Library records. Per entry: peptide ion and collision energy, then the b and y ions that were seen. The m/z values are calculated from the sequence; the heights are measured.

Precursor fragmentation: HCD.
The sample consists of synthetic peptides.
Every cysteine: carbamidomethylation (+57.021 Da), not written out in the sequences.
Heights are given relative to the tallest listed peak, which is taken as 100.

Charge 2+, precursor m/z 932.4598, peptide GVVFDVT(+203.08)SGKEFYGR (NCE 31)
157.097[42] <b2>
175.119[14] <y1>
232.140[19] <y2>
256.166[91] <b3>
518.261[45] <b5>
542.272[23] <y4>
671.315[35] <y5>
856.431[62] <y7>
943.463[100] <y8>

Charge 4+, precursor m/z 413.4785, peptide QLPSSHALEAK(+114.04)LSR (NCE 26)
175.119[7] <y1>
188.121[2] <y3^2>
242.150[12] <b2>
262.151[39] <y2>
309.190[6] <y4^2>
344.709[9] <y5^2>
375.235[71] <y3>
409.230[23] <y6^2>
438.237[5] <y11^3>
465.772[3] <y7^2>
470.588[100] <y12^3>
482.248[1] <b9^2>
501.291[3] <y8^2>
508.283[4] <y13^3>
517.767[10] <b10^2>
569.820[4] <y9^2>
613.336[5] <y10^2>
617.373[10] <y4>
656.852[14] <y11^2>
688.410[13] <y5>
705.378[8] <y12^2>
817.453[12] <y6>
930.537[3] <y7>
1001.574[1] <y8>
1034.526[1] <b10>

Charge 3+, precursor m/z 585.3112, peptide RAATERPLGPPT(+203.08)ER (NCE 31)
175.119[55] <y1>
299.183[3] <b3>
343.191[100] <b6^2>
400.230[3] <b4>
401.701[4] <y5^2>
476.770[19] <b9^2>
529.273[24] <b5>
535.280[5] <y8^2>
613.330[28] <y9^2>
685.374[6] <b6>
763.894[19] <y12^2>
790.407[62] <b13^2>
799.413[88] <y13^2>
802.394[16] <y5>
859.416[12] <y6>
972.500[4] <y7>
1069.552[48] <y8>

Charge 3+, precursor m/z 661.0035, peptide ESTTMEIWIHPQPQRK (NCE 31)
147.113[23] <y1>
217.082[7] <b2>
303.214[2] <y2>
318.130[2] <b3>
377.222[9] <y6^2>
445.751[29] <y7^2>
502.293[8] <y8^2>
528.325[18] <y4>
595.333[36] <y9^2>
651.875[42] <y10^2>
656.384[5] <y5>
716.396[52] <y11^2>
753.437[100] <y6>
781.917[40] <y12^2>
832.440[16] <y13^2>
882.964[9] <y14^2>
890.495[38] <y7>
926.480[4] <y15^2>
1003.580[12] <y8>
1189.659[6] <y9>
1302.743[2] <y10>

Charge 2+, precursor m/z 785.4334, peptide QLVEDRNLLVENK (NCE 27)
147.113[19] <y1>
242.150[28] <b2>
261.156[100] <y2>
341.218[6] <b3>
390.198[63] <y3>
484.762[18] <b8^2>
489.267[40] <y4>
541.304[16] <b9^2>
585.288[15] <b5>
590.838[6] <b10^2>
602.351[13] <y5>
615.328[4] <y10^2>
655.359[4] <b11^2>
664.862[16] <y11^2>
712.381[6] <b12^2>
721.404[5] <y12^2>
968.516[24] <b8>
985.579[26] <y8>
1081.600[45] <b9>
1100.606[17] <y9>
1180.668[80] <b10>
1229.648[10] <y10>
1309.711[63] <b11>
1328.717[18] <y11>
1423.754[14] <b12>

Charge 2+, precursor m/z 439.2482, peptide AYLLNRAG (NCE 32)
235.108[31] <b2>
303.178[4] <y3>
348.192[3] <b3>
417.220[34] <y4>
530.305[77] <y5>
643.389[100] <y6>
806.452[6] <y7>

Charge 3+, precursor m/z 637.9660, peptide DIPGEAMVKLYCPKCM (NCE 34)
150.058[21] <y1>
229.118[39] <b2>
310.089[72] <y2>
438.184[20] <y3>
486.211[51] <y7^2>
512.235[17] <b5>
535.237[100] <y4>
550.258[13] <y8^2>
599.793[8] <y9^2>
665.313[14] <y10^2>
695.267[44] <y5>
700.831[25] <y11^2>
765.353[15] <y12^2>
793.864[63] <y13^2>
842.390[85] <y14^2>
858.331[34] <y6>
971.415[28] <y7>
1099.510[27] <y8>
1198.578[10] <y9>
1329.619[4] <y10>